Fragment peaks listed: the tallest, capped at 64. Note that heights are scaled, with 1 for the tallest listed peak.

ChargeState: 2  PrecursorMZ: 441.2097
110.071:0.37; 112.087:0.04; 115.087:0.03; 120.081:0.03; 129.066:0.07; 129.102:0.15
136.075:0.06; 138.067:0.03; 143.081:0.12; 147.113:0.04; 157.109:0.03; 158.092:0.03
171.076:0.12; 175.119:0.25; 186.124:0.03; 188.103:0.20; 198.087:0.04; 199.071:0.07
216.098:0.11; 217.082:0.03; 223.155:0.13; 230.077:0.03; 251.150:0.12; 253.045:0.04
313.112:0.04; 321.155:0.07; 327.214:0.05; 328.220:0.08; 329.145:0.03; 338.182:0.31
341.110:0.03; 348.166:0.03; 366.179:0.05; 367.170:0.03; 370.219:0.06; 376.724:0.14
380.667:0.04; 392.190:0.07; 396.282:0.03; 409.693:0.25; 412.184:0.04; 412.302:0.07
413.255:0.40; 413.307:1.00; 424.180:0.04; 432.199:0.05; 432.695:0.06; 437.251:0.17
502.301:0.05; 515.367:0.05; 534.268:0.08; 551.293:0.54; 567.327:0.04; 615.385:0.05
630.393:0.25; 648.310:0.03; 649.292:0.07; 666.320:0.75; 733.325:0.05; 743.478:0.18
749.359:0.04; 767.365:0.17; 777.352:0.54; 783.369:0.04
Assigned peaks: 175.119 (y1); 338.182 (y2); 437.251 (y3); 551.293 (y4); 666.320 (y5); 767.365 (y6); 216.098 (b2); 157.109 (y1-H2O); 158.092 (y1-NH3); 321.155 (y2-NH3); 534.268 (y4-NH3); 648.310 (y5-H2O); 649.292 (y5-NH3); 749.359 (y6-H2O); 198.087 (b2-H2O); 199.071 (b2-NH3); 313.112 (b3-H2O); 188.103 (a2); 432.199 (prec-H2O²⁺); 432.695 (prec-NH3²⁺); 329.145 (internal DNV); 112.087 (imm(R-NH3)); 136.075 (imm(Y))
Best candidate: NTDNVYR
How sure: 99%
Close rivals: n/a
Elemental formula: C36H56N12O14; Mass error: +1.1 ppm; Intensity explained: 39%; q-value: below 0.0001; Organism: Akkermansia muciniphila; Measured neutral mass: 880.405 Da
Apparently also in the isolation window: HLDVIRK (2+, m/z 440.77): 147.113 (y1); 251.150 (b2); 366.179 (b3); 515.367 (y4); 630.393 (y5); 743.478 (y6)

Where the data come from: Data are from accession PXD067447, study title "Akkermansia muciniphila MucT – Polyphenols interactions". The sample derives from Akkermansia muciniphila ATCC BAA-835. Sample conditions: strain: MucT (ATCC BAA-835); material: cells; medium: basal medium; treatment: vehicle control; time: 21 h. Enzyme: trypsin. MS2 spectra: HCD, acquired on Orbitrap Exploris 480.